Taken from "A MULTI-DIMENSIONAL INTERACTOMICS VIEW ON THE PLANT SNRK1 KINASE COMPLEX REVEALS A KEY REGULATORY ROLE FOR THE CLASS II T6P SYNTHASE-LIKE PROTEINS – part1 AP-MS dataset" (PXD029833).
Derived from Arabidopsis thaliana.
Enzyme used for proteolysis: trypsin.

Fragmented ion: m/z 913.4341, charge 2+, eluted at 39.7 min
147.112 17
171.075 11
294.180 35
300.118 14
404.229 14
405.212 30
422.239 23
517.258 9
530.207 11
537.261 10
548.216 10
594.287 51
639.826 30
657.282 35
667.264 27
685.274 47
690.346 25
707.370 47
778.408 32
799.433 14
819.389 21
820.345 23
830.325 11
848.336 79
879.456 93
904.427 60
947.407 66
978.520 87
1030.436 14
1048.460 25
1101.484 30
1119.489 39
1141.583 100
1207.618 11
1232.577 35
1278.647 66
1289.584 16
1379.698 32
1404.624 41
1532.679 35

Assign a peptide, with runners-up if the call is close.
STEETHYVTALGDQFK
Confidence: 0.99
Other contenders: none found

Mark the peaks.
147.112 = y1+ +K, 294.180 = y2+ +F, 422.239 = y3+ +Q, 537.261 = y4+ +D, 594.287 = y5+ +G, 707.370 = y6+ +L, 778.408 = y7+ +A, 879.456 = y8+ +T, 978.520 = y9+ +V, 1141.583 = y10+ +Y, 1278.647 = y11+ +H, 639.826 = y11++, 1379.698 = y12+ +T, 690.346 = y12++, 819.389 = y14++ +EE, 548.216 = b5+, 685.274 = b6+ +H, 848.336 = b7+ +Y, 947.407 = b8+ +V, 1048.460 = b9+ +T, 1119.489 = b10+ +A, 1232.577 = b11+ +L, 1289.584 = b12+ +G, 1404.624 = b13+ +D, 1532.679 = b14+ +Q, 404.229 = y3-H2O+, 405.212 = y3-NH3+, 171.075 = b2-H2O+, 300.118 = b3-H2O+, 530.207 = b5-H2O+, 667.264 = b6-H2O+, 830.325 = b7-H2O+, 1030.436 = b9-H2O+, 1101.484 = b10-H2O+, 657.282 = a6+, 820.345 = a7+, 904.427 = precursor-H2O++

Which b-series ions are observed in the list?
b5, b6, b7, b8, b9, b10, b11, b12, b13 and b14.

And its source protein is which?
(thale cress) hypothetical protein (At5g12120, A0A178U7T2), residues 368 to 383; the same sequence is also encoded elsewhere (other genes: 1).